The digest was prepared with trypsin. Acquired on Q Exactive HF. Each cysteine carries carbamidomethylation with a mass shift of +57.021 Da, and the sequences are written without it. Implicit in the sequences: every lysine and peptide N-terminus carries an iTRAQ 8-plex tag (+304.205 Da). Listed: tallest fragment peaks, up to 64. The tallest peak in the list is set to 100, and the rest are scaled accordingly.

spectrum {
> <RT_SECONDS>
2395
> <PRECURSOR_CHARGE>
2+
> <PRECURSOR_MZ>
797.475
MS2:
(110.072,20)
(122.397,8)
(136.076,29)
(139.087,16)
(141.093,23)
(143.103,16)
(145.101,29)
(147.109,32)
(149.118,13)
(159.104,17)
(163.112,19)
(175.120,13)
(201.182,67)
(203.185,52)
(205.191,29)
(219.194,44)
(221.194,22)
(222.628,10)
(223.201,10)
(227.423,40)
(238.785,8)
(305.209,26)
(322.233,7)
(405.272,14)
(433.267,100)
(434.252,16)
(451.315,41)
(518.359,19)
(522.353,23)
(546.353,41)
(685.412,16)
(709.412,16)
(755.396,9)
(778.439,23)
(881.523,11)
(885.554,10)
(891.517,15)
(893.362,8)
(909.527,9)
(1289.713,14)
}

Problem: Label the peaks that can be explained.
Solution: {"y1 +K": 451.315, "y2 +A": 522.353, "y3 +Y": 685.412, "b1 +Q": 433.267, "b2 +L": 546.353, "b3 +Y": 709.412, "b5 +SI": 909.527, "b4-18": 778.439, "b5-18": 891.517, "a1": 405.272, "a2": 518.359, "immonium Y": 136.076, "whole tag": 305.209}

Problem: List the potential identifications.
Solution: QLYSIYAK (0.98)

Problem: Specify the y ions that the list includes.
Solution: y1, y2 and y3.

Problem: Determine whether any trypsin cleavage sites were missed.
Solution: Zero missed sites.